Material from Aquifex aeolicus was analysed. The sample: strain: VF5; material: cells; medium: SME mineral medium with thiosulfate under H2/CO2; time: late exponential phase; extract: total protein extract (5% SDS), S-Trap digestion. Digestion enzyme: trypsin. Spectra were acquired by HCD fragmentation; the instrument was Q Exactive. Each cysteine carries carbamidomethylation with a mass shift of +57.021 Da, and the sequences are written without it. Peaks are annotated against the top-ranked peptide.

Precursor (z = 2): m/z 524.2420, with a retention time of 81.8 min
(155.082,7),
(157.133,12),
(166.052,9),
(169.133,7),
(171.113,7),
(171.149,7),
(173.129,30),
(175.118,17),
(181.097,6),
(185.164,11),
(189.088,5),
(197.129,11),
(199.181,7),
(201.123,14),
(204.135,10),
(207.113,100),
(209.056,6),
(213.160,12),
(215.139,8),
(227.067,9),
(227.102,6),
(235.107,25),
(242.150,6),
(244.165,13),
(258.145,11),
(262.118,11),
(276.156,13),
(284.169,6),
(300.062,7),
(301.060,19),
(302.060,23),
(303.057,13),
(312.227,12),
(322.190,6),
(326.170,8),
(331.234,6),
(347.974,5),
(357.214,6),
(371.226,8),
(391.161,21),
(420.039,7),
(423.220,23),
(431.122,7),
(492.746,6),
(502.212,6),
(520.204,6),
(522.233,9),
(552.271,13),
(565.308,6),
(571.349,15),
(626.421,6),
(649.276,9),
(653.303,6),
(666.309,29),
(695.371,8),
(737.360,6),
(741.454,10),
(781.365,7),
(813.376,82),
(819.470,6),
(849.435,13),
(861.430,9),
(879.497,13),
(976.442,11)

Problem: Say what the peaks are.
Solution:
y2: 276.156
y3: 423.220
y4: 552.271
y5: 666.309
y6: 813.376
y7: 976.442
b2: 235.107
y2-H2O: 258.145
y5-NH3: 649.276
a2: 207.113
internal-FNE: 391.161
internal-NEFE: 520.204

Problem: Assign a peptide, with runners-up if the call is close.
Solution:
* AYFNEFEK 99%

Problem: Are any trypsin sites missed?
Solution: It has none.

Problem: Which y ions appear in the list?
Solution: y2, y3, y4, y5, y6 and y7.

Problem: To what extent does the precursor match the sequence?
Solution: m/z (calc) = 524.2427; error = -1.4 ppm.